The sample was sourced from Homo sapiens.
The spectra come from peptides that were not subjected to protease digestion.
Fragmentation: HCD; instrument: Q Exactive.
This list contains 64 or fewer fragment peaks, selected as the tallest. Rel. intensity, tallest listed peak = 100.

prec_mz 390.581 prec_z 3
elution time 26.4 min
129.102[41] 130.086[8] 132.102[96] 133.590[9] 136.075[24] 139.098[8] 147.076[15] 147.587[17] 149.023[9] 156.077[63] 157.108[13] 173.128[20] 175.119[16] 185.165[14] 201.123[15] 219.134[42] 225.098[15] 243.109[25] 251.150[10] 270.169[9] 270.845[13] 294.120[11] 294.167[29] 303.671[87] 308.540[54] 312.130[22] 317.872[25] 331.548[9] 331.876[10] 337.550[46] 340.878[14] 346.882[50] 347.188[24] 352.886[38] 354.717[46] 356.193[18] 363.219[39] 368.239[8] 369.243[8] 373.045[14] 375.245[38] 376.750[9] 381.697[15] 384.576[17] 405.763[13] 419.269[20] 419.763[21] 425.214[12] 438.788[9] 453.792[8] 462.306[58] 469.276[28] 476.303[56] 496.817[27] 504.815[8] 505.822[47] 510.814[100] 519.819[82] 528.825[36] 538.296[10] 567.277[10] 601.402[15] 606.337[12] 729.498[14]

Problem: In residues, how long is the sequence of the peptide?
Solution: The peptide is 9 residues long.

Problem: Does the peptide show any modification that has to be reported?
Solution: Negative.

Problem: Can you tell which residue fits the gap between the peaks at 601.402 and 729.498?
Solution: The residue matching the gap of 128.096 is lysine (K), residue mass 128.095.

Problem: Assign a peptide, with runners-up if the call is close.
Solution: RHFKRILSL (firm)

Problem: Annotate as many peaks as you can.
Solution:
y1: 132.102
y2: 219.134
y5: 601.402
y6: 729.498
y7²⁺: 438.788
b2: 294.167
b2²⁺: 147.587
b5²⁺: 363.219
b6²⁺: 419.763
b7²⁺: 476.303
b8²⁺: 519.819
y2-H2O: 201.123
b8-H2O²⁺: 510.814
prec-H2O³⁺: 384.576

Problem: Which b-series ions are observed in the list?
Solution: b2, b5, b6, b7 and b8.

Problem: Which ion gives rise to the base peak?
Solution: Peak m/z 510.814 -> b8-H2O²⁺: the first 8 residues (RHFKRILS), charge 2+ after loss of water.

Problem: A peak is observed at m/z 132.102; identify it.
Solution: m/z 132.102 is labelled y1, which refers to the last residue (L), charge 1+.

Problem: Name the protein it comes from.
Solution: Aldehyde dehydrogenase family 3 member A2 (ALDH3A2, P51648), residues 286 to 294.